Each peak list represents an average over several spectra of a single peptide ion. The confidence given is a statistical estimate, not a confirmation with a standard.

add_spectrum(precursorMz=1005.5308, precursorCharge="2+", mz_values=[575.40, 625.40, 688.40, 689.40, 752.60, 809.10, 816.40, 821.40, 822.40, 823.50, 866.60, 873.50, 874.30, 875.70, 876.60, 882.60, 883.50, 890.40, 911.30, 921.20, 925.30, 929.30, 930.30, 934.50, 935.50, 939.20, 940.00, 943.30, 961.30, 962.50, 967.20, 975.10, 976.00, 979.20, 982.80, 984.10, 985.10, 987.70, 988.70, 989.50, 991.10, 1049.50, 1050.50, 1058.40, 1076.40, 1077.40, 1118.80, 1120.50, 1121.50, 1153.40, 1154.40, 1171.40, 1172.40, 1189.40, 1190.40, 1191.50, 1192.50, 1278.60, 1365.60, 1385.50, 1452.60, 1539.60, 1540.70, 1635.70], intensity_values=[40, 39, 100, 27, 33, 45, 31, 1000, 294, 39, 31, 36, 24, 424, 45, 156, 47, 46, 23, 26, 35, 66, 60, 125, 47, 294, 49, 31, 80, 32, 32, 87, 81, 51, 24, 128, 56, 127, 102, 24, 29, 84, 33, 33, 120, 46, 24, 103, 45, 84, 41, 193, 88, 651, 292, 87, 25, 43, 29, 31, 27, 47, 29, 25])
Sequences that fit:
1. FLPISSSSAADIPVHIQID (99%)
Molecular formula: C91H144N22O29; Backbone bonds with an ion: 13 of 18
Peaks accounted for: 821.40: y7, 822.40: y7 isotope, 875.70: y17 2+, 882.60: b17 2+, 890.40: b9, 934.50: y8, 935.50: y8 isotope, 939.20: b18 2+, 943.30: b10-H2O, 961.30: b10, 1049.50: y9, 1050.50: y9 isotope, 1058.40: b11-H2O, 1076.40: b11, 1077.40: b11 isotope, 1120.50: y10, 1121.50: y10 isotope, 1171.40: b12-H2O, 1172.40: b12-H2O isotope, 1189.40: b12, 1190.40: b12 isotope, 1191.50: y11, 1192.50: y11 isotope, 1278.60: y12, 1365.60: y13, 1385.50: b14, 1452.60: y14, 1539.60: y15, 1540.70: y15 isotope

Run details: In terms of species, the sample is from Gallus gallus. Frag. method: CID. Low-resolution MS/MS; allow 0.5 m/z on fragment masses.